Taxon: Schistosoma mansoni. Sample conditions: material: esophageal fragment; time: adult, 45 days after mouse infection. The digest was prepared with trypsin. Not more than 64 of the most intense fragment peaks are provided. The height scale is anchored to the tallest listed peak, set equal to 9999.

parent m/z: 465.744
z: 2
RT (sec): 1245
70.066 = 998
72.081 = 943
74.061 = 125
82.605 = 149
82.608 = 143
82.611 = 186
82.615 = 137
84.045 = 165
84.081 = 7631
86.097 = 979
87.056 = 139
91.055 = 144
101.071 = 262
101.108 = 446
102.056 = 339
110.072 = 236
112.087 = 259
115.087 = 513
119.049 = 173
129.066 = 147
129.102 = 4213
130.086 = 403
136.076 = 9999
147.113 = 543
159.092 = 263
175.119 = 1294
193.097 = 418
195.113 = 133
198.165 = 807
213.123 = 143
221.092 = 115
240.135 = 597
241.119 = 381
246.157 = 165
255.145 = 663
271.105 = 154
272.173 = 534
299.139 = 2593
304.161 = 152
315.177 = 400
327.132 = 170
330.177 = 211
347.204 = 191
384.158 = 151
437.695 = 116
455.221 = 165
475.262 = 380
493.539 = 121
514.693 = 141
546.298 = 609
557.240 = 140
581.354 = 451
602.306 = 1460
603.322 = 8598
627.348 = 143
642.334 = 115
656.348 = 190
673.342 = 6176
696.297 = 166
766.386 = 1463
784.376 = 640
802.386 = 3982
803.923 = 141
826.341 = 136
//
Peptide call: KEAGSWPR [very strong]
PTMs: none
Monoisotopic mass: 929.4719 Da
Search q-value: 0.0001
Precursor neutral mass: 929.473 Da
Stretches of unproven order: G4-W6
What each peak is:
  70.066 imm(P)
  84.045 imm(E-H2O)
  84.081 imm(K-NH3)
  101.108 a1
  102.056 imm(E)
  112.087 imm(R-NH3)
  159.092 imm(W)
  175.119 y1
  240.135 b2-H2O
  241.119 b2-NH3
  255.145 y2-NH3
  272.173 y2
  455.221 b5-H2O
  602.306 y5
  673.342 y6
  784.376 y7-H2O
  802.386 y7